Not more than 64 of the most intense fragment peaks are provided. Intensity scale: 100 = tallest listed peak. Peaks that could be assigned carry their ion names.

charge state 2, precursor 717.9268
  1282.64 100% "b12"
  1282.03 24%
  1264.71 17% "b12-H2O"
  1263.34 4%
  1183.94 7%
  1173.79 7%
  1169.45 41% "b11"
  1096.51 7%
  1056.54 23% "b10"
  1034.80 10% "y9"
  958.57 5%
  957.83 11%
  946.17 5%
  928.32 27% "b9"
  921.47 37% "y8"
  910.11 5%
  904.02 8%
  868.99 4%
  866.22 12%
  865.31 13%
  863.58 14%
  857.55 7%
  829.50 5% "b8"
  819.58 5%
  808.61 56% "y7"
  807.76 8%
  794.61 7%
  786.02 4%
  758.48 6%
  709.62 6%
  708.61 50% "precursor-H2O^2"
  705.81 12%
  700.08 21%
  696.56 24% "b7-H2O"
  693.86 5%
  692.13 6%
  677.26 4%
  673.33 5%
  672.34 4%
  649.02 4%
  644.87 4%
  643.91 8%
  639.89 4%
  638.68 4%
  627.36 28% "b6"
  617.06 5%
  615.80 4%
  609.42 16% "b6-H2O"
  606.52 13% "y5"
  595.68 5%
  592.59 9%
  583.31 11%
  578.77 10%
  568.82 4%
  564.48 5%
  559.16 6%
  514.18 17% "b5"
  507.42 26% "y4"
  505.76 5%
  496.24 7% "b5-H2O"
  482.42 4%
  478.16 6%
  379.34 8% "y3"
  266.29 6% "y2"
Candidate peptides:
  GTIEILSDVQLIK(+6.02)	99%
Elemental formula: C58[13C]6H113N15O21
Backbone bonds with an ion: 8 of 12
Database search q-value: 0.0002
Species: Mus musculus
Neutral mass: 1433.839 Da
Order not shown by the fragments: G1-E4, S7-D8

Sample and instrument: The sample was taken from Mus musculus. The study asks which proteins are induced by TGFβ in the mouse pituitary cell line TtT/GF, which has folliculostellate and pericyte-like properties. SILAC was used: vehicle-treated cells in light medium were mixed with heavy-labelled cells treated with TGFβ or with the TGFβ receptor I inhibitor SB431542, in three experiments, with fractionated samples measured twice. The sample: strain: TtT/GF; material: cultured cells; silac mix: vehicle (light) and TGFβ (heavy); fraction: fraction 3. enzyme=trypsin. Measurements were performed with LTQ Orbitrap as the instrument. Expect fragment mass errors of up to 0.5 m/z.